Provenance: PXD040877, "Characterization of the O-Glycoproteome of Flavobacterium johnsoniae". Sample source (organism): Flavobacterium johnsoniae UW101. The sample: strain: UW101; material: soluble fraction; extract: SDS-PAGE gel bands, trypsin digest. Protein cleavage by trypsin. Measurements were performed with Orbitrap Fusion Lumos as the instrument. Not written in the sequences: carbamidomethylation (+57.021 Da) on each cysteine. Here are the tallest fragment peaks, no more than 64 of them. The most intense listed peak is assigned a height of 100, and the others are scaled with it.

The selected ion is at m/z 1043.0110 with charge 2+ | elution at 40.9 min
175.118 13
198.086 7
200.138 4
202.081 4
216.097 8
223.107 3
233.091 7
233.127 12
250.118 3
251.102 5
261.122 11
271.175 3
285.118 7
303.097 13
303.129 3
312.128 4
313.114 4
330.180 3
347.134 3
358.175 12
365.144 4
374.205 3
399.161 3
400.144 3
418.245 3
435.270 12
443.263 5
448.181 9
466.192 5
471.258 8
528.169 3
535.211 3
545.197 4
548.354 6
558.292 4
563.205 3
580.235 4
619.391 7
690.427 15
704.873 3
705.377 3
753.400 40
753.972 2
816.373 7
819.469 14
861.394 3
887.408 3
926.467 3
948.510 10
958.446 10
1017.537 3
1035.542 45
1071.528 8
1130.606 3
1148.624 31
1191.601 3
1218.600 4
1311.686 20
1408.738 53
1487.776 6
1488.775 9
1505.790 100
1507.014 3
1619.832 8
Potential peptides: {"YSNTNPPYLSEEAAIFIR": "high"}
Matched intensity: 85% | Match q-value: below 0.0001 | Organism: Flavobacterium johnsoniae | Stretches of unproven order: Y1-S2, F16-I17
Labelled peaks:
1505.79 → y13+
1408.74 → y12+
1035.54 → y9+
753.40 → y13++
1148.62 → y10+
1311.69 → y11+
690.43 → y6+
819.47 → y7+
175.12 → y1+
358.18 → int(PPY)
435.27 → y3+
233.13 → int(PY-CO)
261.12 → int(PY)
948.51 → y8+
1488.78 → y13-NH3+
448.18 → b4-H2O+
1619.83 → y14+
216.10 → int(NT)
471.26 → int(PPYL)
198.09 → int(NT-H2O)
285.12 → int(SNT-H2O)
619.39 → y5+
233.09 → b2-H2O+
1487.78 → y13-H2O+
548.35 → y4+
466.19 → b4+
251.10 → b2+
558.29 → int(PPYLS)
365.14 → b3+
580.24 → b5+
202.08 → int(SN)
347.13 → b3-H2O+
1017.54 → y9-H2O+
303.13 → int(SNT)
374.21 → int(PYL)
223.11 → a2+
1130.61 → y10-H2O+
563.21 → b5-NH3+
705.38 → y12++ isotope
271.18 → y2-NH3+
418.25 → y3-NH3+
704.87 → y12++